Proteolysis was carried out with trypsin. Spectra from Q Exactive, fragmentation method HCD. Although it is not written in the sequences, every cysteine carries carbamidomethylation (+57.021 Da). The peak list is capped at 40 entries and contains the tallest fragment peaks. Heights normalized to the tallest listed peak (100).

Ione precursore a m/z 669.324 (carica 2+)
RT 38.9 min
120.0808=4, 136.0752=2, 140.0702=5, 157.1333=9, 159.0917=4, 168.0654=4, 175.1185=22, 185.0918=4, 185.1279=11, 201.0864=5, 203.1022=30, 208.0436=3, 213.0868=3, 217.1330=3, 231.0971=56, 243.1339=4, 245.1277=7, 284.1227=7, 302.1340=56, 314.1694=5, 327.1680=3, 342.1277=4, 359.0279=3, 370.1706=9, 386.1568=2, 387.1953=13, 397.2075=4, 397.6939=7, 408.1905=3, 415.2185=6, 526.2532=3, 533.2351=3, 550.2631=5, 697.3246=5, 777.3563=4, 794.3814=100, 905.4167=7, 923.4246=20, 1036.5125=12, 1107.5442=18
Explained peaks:
y1	175.1185
y3	387.1953
y4	550.2631
y5	697.3246
y6	794.3814
y6++	397.6939
y7	923.4246
y8	1036.5125
y9	1107.5442
b2	231.0971
b3	302.1340
b4	415.2185
y3-NH3	370.1706
y4-NH3	533.2351
y6-NH3	777.3563
y7-H2O	905.4167
b2-H2O	213.0868
b3-H2O	284.1227
b4-H2O	397.2075
b5-H2O	526.2532
a2	203.1022
internal AL-CO	157.1333
internal AL	185.1279
internal EA	201.0864
internal PF-CO	217.1330
internal LE	243.1339
internal PF	245.1277
internal EAL	314.1694
internal PFY	408.1905
imm. F	120.0808
imm. Y	136.0752
Possible peptides:
  TEALEPFYPDR (near certain, 99%)
Modified residues: none | Elemental formula: C61H88N14O20 | Theoretical neutral mass: 1336.6299 Da | Bond coverage: 8 of 10 | Order not shown by the fragments: T1-E2, P9-D10